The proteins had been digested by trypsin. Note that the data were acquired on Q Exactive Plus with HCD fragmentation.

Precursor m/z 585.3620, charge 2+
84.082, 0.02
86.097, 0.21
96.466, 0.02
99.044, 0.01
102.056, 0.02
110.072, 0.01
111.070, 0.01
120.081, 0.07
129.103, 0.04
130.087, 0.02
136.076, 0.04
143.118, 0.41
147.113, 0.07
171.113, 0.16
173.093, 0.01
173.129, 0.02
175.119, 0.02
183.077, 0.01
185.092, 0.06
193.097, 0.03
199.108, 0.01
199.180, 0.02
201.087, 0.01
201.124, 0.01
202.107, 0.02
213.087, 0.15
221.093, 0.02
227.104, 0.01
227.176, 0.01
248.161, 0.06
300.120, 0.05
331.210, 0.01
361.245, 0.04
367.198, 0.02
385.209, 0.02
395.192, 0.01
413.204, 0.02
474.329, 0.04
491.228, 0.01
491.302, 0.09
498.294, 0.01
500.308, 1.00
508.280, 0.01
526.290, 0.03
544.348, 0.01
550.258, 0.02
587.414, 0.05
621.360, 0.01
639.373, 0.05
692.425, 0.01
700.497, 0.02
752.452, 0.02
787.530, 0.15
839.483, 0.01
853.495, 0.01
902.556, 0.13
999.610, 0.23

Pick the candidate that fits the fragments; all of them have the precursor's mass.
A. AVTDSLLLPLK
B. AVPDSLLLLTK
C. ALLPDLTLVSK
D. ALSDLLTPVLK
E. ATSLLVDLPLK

B, AVPDSLLLLTK. b and y ions matched to peaks: 4 for A, 11 for B, 1 for C, 1 for D and 2 for E.

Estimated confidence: secure, 99%
Peak assignments: 147.113 -> y1, 248.161 -> y2, 361.245 -> y3, 474.329 -> y4, 587.414 -> y5, 700.497 -> y6, 787.530 -> y7, 902.556 -> y8, 999.610 -> y9, 500.308 -> y9++, 171.113 -> b2, 129.103 -> y1-H2O, 130.087 -> y1-NH3, 491.302 -> y9-H2O++, 143.118 -> a2, 173.129 -> SL-CO internal, 185.092 -> PD-CO internal, 199.180 -> LL-CO internal, 201.124 -> SL internal, 213.087 -> PD internal, 227.176 -> LL internal, 300.120 -> PDS internal, 413.204 -> PDSL internal, 526.290 -> PDSLL internal, 639.373 -> PDSLLL internal, 84.082 -> immonium K-NH3, 86.097 -> immonium L/I